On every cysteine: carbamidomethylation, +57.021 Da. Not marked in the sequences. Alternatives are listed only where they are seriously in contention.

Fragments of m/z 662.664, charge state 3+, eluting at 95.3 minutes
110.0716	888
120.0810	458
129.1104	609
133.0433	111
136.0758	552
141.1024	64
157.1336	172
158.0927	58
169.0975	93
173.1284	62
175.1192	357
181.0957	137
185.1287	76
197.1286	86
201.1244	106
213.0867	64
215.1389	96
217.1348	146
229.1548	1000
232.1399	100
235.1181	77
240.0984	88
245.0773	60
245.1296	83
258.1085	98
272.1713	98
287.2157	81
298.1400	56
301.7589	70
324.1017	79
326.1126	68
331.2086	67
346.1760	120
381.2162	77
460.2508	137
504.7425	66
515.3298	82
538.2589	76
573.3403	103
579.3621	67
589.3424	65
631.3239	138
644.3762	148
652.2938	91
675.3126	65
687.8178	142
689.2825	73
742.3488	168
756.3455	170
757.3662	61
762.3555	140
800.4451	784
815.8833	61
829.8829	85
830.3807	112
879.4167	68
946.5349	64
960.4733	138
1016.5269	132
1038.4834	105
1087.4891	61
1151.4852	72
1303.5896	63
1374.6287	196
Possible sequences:
1. AISHEHSPSDLEAHFVPL | near certain, 99%
PTMs: none
Elemental formula: C89H132N24O28
Monoisotopic mass: 1984.9643 Da
Intensity explained: 37%
Organism: Homo sapiens
Specificity: one end was not made by the enzyme
Order taken from the database: A1-I2, S3-E5, H6-S7, P8-E12, P17-L18
Labelled peaks:
110.0716	888 "imm H"
120.0810	458 "imm F"
129.1104	609 "?"
133.0433	111 "?"
136.0758	552 "?"
141.1024	64 "?"
157.1336	172 "a2"
158.0927	58 "?"
169.0975	93 "?"
173.1284	62 "?"
175.1192	357 "?"
181.0957	137 "?"
185.1287	76 "b2"
197.1286	86 "?"
201.1244	106 "?"
213.0867	64 "?"
215.1389	96 "?"
217.1348	146 "?"
229.1548	1000 "y2"
232.1399	100 "?"
235.1181	77 "?"
240.0984	88 "?"
245.0773	60 "?"
245.1296	83 "?"
258.1085	98 "?"
272.1713	98 "?"
287.2157	81 "?"
298.1400	56 "?"
301.7589	70 "?"
324.1017	79 "?"
326.1126	68 "?"
331.2086	67 "?"
346.1760	120 "?"
381.2162	77 "?"
460.2508	137 "?"
504.7425	66 "?"
515.3298	82 "?"
538.2589	76 "b5"
573.3403	103 "?"
579.3621	67 "?"
589.3424	65 "?"
631.3239	138 "?"
644.3762	148 "?"
652.2938	91 "b12^2"
675.3126	65 "?"
687.8178	142 "b13^2"
689.2825	73 "?"
742.3488	168 "?"
756.3455	170 "b14^2"
757.3662	61 "?"
762.3555	140 "b7"
800.4451	784 "?"
815.8833	61 "?"
829.8829	85 "b15^2"
830.3807	112 "b15^2 isotope"
879.4167	68 "b16^2"
946.5349	64 "?"
960.4733	138 "?"
1016.5269	132 "?"
1038.4834	105 "?"
1087.4891	61 "?"
1151.4852	72 "?"
1303.5896	63 "b12"
1374.6287	196 "b13"

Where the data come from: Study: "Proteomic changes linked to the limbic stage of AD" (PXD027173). Sample: Homo sapiens. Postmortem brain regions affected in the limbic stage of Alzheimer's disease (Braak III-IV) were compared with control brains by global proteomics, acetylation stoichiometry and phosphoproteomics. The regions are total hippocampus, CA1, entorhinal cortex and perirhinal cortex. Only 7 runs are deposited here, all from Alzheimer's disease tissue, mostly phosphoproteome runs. The sample: material: brain tissue, entorhinal cortex; clinical group: Alzheimer's disease (Braak stage III-IV); extract: NAS-d3 chemical acetylation, unenriched peptides (global proteome and acetylome). Digestion enzyme: trypsin. Instrument = Q Exactive HF; fragmentation = HCD.